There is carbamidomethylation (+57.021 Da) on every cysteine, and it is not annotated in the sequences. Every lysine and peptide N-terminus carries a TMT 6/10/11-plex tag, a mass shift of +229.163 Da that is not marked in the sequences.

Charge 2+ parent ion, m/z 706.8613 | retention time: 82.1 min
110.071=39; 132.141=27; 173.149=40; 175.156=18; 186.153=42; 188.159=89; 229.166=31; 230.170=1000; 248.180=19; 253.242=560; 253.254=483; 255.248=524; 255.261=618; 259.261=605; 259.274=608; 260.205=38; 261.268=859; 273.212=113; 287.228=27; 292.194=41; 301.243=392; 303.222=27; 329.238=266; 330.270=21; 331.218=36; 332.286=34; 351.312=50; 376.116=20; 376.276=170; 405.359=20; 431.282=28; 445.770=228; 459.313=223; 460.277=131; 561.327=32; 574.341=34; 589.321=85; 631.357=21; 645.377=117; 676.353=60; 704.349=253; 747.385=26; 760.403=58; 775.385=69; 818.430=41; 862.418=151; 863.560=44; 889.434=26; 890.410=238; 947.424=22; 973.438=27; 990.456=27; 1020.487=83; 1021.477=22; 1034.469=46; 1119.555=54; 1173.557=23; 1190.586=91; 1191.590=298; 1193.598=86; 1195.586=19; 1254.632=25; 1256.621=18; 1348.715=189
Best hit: VMEDADM(ox)K
P(correct): 99%
Modified residues: oxidation on M7
Share of listed intensity explained: 35%
Bonds covered: 7 of 7
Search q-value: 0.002
Precursor neutral mass: 1411.708 Da
Order not fixed by the main ion series: none
Fragment ions: 230.170 intact tag, 301.243 a1, 329.238 b1, 376.276 y1, 459.313 y2-CH4SO, 460.277 b2, 561.327 a3, 574.341 y3-CH4SO, 589.321 b3, 645.377 y4-CH4SO, 676.353 a4, 704.349 b4, 760.403 y5-CH4SO, 775.385 b5, 862.418 a6, 890.410 b6, 1020.487 y7-CH4SO

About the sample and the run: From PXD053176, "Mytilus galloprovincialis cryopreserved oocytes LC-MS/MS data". Taxon: Mytilus galloprovincialis. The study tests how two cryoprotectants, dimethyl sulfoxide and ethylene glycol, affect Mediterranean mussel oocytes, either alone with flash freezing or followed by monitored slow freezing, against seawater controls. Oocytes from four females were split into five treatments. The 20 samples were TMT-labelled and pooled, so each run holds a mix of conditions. Conditions of this sample: material: oocytes; multiplexed conditions: seawater control, DMSO 1.5 M, ethylene glycol 1.5 M, each cryoprotectant with flash freezing or monitored slow freezing; fraction: 3. Peptides were generated by digestion with trypsin. MS instrument: LTQ Orbitrap Elite.